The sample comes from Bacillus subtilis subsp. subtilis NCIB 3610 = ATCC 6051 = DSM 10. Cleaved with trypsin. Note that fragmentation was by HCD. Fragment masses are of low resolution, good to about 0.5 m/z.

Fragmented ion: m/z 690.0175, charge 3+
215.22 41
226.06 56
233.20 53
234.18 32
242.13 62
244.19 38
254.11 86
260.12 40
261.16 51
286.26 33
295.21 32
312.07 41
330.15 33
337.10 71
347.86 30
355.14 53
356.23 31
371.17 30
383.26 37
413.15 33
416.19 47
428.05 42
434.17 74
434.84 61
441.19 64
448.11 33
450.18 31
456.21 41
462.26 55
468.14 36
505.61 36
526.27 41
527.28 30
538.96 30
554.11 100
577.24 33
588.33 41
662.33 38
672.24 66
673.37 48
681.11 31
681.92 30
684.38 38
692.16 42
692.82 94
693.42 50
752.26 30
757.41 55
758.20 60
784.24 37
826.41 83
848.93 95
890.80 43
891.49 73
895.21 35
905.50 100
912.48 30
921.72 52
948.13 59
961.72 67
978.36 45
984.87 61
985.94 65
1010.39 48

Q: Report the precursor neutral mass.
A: Neutral mass = 3 × (m/z − 1.00728) = 2067.031 Da.

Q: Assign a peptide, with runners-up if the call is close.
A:
  NEDPDTEKELWKLVHSK - 0.90
  NEDPDTEKEIWKLVHSK - 0.05

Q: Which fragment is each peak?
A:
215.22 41 none
226.06 56 none
233.20 53 none
234.18 32 none
242.13 62 none
244.19 38 b2
254.11 86 none
260.12 40 none
261.16 51 none
286.26 33 none
295.21 32 none
312.07 41 none
330.15 33 none
337.10 71 none
347.86 30 none
355.14 53 none
356.23 31 none
371.17 30 y3
383.26 37 none
413.15 33 none
416.19 47 none
428.05 42 none
434.17 74 none
434.84 61 none
441.19 64 none
448.11 33 none
450.18 31 none
456.21 41 b4
462.26 55 none
468.14 36 none
505.61 36 none
526.27 41 none
527.28 30 none
538.96 30 none
554.11 100 none
577.24 33 none
588.33 41 none
662.33 38 none
672.24 66 b6
673.37 48 none
681.11 31 none
681.92 30 none
684.38 38 none
692.16 42 none
692.82 94 none
693.42 50 none
752.26 30 none
757.41 55 none
758.20 60 none
784.24 37 none
826.41 83 none
848.93 95 none
890.80 43 none
891.49 73 none
895.21 35 none
905.50 100 none
912.48 30 b8-NH3 or y15(2+)
921.72 52 none
948.13 59 none
961.72 67 b16(2+)
978.36 45 none
984.87 61 none
985.94 65 none
1010.39 48 none

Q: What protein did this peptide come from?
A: Uncharacterized protein YyaP (yyaP, P37508), residues 67 to 83.

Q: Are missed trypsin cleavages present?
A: 2 skipped, after K8 and K12.